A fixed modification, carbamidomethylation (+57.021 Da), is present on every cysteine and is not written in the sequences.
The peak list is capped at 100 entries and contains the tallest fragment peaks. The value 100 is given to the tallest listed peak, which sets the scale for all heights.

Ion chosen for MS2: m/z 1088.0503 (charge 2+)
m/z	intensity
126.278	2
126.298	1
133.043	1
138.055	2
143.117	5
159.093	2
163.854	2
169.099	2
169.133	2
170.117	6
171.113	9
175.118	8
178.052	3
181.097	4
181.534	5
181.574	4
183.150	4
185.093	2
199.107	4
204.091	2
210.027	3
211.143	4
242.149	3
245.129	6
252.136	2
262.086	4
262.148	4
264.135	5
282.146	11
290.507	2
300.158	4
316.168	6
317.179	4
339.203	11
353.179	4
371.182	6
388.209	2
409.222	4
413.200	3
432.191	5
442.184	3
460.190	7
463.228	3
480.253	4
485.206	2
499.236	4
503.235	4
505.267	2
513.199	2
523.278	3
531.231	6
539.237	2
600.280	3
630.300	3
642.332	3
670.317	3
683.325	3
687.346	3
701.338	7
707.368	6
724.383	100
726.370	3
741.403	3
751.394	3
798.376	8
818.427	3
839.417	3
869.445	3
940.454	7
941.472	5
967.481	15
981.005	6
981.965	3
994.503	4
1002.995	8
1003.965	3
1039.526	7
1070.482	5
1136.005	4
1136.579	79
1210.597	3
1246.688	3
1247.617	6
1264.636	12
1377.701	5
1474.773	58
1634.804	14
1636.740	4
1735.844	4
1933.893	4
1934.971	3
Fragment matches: 175.118: y1 +R, 262.148: y2 +S, 409.222: y3 +F, 480.253: y4 +A, 724.383: y6 +PF, 839.417: y7 +D, 940.454: y8 +T, 1264.636: y11 +QPV, 1377.701: y12 +L, 1474.773: y13 +P, 1634.804: y14 +C, 1735.844: y15 +T, 967.481: y17^2 +PT, 1002.995: y18^2 +A, 171.113: b2 +AV, 242.149: b3 +A, 339.203: b4 +P, 701.338: b7 +TTC, 798.376: b8 +P, 1039.526: b10 +LQ, 1136.579: b11 +P, 245.129: y2-NH3, 463.228: y4-NH3, 1247.617: y11-NH3, 994.503: y18-NH3^2, 523.278: b6-H2O, 683.325: b7-H2O, 143.117: a2, 169.099: internal AP, 181.097: internal PT-H2O, 183.150: internal PL-CO, 199.107: internal PT, 211.143: internal PL, 262.086: internal TC, 282.146: internal PTT-H2O, 300.158: internal PTT, 316.168: internal PFA, 460.190: internal PTTC, 499.236: internal CPLQ, 133.043: C(cam) immonium
Putative peptide: AVAPTTCPLQPVTDPFAFSR, 99%
Mods: only the fixed ones | Calculated mass: 2174.0830 Da | Share of listed intensity explained: 73% | Backbone bonds with an ion: 17 of 19 | Protein: Protein transport protein Sec16A (SEC16A, O15027) | Position in protein: 40-59 | Taxon: Homo sapiens | Measured neutral mass: 2174.086 Da | Specificity: one end was not made by the enzyme | Order not fixed by the main ion series: A1-V2, P15-F16

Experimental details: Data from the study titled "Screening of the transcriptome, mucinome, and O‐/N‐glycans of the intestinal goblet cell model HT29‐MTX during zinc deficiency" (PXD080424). Species of origin: Homo sapiens. Protease: trypsin. The peptide ions were fragmented by HCD; the mass spectrometer was Orbitrap Eclipse.